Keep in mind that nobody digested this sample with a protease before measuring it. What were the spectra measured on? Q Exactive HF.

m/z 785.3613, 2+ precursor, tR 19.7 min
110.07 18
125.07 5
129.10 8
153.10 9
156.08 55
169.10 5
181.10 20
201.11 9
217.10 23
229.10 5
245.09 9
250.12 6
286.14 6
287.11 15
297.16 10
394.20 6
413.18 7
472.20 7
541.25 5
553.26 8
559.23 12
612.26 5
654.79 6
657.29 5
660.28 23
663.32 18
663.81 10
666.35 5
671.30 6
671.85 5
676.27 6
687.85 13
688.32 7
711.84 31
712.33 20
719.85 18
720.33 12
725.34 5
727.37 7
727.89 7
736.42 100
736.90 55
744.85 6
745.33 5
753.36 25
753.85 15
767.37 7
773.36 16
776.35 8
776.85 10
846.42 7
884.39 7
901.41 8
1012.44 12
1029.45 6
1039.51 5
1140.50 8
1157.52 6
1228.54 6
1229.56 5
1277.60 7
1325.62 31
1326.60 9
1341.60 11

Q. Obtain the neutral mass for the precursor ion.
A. Multiplying (m/z − 1.00728) by 2 gives a neutral mass of 1568.708 Da.

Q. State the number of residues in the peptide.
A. 14 residues long.

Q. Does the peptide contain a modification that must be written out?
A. The answer is yes: oxidation on M1.

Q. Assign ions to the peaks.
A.
110.07  H immonium
156.08  y1
169.10  internal PA
181.10  b2-CH4SO
217.10  a2
245.09  b2
287.11  y2
297.16  internal PAQ
413.18  b4
472.20  y4
541.25  b5
559.23  y5
654.79  y12-NH3++
660.28  y6
663.32  y12++
711.84  y13++
753.36  prec-CH4SO++
773.36  y7
776.35  prec-H2O++
776.85  prec-NH3++
884.39  y8-NH3
901.41  y8
1012.44  y9-NH3
1140.50  y10-NH3
1157.52  y10
1325.62  y12

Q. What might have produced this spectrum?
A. M(ox)PPAQQQITSGQMH
Estimated confidence: high

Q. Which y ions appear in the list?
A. y1, y2, y4, y5, y6, y7, y8, y10, y12 and y13.

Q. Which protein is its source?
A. Talin-1 (TLN1, Q9Y490), residues 468 to 481.